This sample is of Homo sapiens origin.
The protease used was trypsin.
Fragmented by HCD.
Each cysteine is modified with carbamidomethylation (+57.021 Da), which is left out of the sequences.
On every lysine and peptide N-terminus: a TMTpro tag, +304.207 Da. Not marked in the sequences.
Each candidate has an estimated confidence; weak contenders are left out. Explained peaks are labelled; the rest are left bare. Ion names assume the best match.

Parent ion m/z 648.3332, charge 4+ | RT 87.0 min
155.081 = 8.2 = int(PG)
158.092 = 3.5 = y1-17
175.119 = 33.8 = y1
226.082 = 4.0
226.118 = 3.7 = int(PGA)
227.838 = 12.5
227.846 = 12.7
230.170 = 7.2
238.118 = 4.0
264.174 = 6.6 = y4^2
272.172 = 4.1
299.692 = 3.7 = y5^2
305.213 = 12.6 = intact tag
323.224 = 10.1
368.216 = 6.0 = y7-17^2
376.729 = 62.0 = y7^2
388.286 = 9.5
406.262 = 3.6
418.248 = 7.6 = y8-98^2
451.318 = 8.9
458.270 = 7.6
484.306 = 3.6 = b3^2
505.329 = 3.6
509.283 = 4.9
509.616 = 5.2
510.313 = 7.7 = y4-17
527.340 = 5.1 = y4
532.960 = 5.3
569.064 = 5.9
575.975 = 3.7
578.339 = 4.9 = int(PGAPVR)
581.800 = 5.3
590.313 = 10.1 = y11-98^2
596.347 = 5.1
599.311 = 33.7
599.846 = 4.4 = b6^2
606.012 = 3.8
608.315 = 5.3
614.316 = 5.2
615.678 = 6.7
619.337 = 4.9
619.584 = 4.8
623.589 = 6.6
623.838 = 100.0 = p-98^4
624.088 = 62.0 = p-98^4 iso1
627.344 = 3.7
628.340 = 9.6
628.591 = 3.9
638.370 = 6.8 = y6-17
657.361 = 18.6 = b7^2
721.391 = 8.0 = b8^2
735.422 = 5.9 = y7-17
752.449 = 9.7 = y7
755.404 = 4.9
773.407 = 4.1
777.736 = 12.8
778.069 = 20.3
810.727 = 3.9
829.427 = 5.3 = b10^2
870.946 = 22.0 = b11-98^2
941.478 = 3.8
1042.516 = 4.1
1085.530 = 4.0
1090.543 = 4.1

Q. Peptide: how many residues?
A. Number of residues: 18.

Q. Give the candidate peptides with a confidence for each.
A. KTESGSDQSET[Phospho]PGAPVRR - near certain

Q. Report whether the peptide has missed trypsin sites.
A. Yes, 2: after K1 and R17.

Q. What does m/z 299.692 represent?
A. Assignment for m/z 299.692: y5^2, i.e. the last 5 residues (APVRR), charge 2+.

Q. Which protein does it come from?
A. Oxysterol-binding protein-related protein 5 (OSBPL5, Q9H0X9), residues 322 to 339.

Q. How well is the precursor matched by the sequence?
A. Compared with the calculated m/z (648.3334), the error amounts to -0.3 ppm.